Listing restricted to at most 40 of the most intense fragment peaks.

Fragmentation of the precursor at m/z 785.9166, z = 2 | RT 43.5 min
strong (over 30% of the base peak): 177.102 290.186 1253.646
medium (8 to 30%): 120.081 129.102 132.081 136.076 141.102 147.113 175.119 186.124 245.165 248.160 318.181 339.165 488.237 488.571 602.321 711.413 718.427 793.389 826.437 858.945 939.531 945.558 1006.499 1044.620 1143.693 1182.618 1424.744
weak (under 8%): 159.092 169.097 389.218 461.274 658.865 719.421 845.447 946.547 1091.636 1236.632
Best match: [Carbamidomethyl]-FIADQLDHLNVTK - 0.60; or other - 0.40
Measured neutral mass: 1569.819 Da
Annotation: 120.081 -> imm(F), 129.102 -> y1-H2O, 147.113 -> y1, 177.102 -> a1, 248.160 -> y2, 290.186 -> a2, 318.181 -> b2, 389.218 -> b3, 461.274 -> y4, 711.413 -> y6, 826.437 -> y7, 939.531 -> y8, 1182.618 -> y10, 1236.632 -> y11-NH3, 1253.646 -> y11

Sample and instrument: The sample analysed here came from Homo sapiens. Sample conditions: strain: HEK293T; material: cells; treatment: paclitaxel (mitotic arrest); time: mitosis; medium: DMEM with 10% fetal bovine serum; extract: anti-FLAG immunoprecipitation, in-gel digest. The proteins underwent trypsin digestion. Data were collected with HCD fragmentation on Q Exactive HF.